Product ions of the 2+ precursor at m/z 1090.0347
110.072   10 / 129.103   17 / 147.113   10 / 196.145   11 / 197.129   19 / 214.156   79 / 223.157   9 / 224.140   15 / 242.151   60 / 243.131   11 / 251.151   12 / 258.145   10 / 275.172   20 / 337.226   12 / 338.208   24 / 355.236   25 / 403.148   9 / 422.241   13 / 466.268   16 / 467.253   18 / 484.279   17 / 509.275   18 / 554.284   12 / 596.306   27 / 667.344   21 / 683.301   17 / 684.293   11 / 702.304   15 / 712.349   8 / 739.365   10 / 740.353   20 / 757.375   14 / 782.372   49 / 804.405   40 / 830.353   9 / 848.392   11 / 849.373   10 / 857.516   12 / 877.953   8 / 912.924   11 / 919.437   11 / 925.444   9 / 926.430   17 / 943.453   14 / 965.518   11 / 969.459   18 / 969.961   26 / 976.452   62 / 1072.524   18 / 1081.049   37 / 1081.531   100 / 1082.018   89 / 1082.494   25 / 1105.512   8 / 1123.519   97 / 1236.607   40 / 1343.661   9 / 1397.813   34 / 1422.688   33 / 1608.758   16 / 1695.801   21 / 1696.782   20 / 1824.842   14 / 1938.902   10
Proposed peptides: {"QIIESGEWIFGDHASSFQK": 0.99}
PTMs: none | Monoisotopic mass: 2178.0382 Da | Mass error: +7.6 ppm | Explained intensity: 61% | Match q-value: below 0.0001 | Protein: H(2)/formate:CoB-CoM heterodisulfide,ferredoxin reductase subunit C1 (hdrC1, Q6LY39) | Protein's organism: Methanococcus maripaludis | Observed mass: 2178.055 Da | Residues whose order the peaks leave open: Q1-I2, G6-E7
Ions assigned:
| m/z | ion |
|---|---|
| 1123.519 | y10+ |
| 214.156 | a2+ |
| 976.452 | y9+ |
| 242.151 | b2+ |
| 804.405 | y7+ |
| 1236.607 | y11+ |
| 1422.688 | y12+ |
| 596.306 | y5+ |
| 969.961 | y17++ isotope |
| 355.236 | b3+ |
| 338.208 | b3-NH3+ |
| 667.344 | y6+ |
| 740.353 | b7-NH3+ |
| 275.172 | y2+ |
| 467.253 | b4-NH3+ |
| 509.275 | y4+ |
| 969.459 | y17++ |
| 484.279 | b4+ |
| 129.103 | y1-H2O+ |
| 926.430 | b8-NH3+ |
| 1608.758 | y14+ |
| 466.268 | b4-H2O+ |
| 224.140 | b2-H2O+ |
| 757.375 | b7+ |
| 1824.842 | y16+ |
| 943.453 | b8+ |
| 422.241 | y3+ |
| 554.284 | b5-NH3+ |
| 337.226 | b3-H2O+ |
| 912.924 | y16++ |
| 848.392 | y15++ |
| 919.437 | y8+ |
| 110.072 | immonium H |
| 739.365 | b7-H2O+ |
| 258.145 | y2-NH3+ |
| 147.113 | y1+ |
| 925.444 | b8-H2O+ |
| 403.148 | int(ESGE) |
| 1105.512 | y10-H2O+ |
Likely co-fragmented peptide: HIESSEVPKSLDGLVEAIGAK (2+), giving b2+ 251.151, b6+ 683.301, b7+ 782.372, y9+ 857.516, y14+ 1397.813

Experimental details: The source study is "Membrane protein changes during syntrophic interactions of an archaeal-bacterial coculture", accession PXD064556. The study covers Nitratidesulfovibrio vulgaris str. Hildenborough and Methanococcus maripaludis S2. Conditions of this sample: material: whole cells; medium: CCMA medium, anaerobic, 37 °C; time: stationary phase. The peptides come from proteins digested with trypsin. Instrument = Orbitrap Exploris 480; fragmentation = HCD.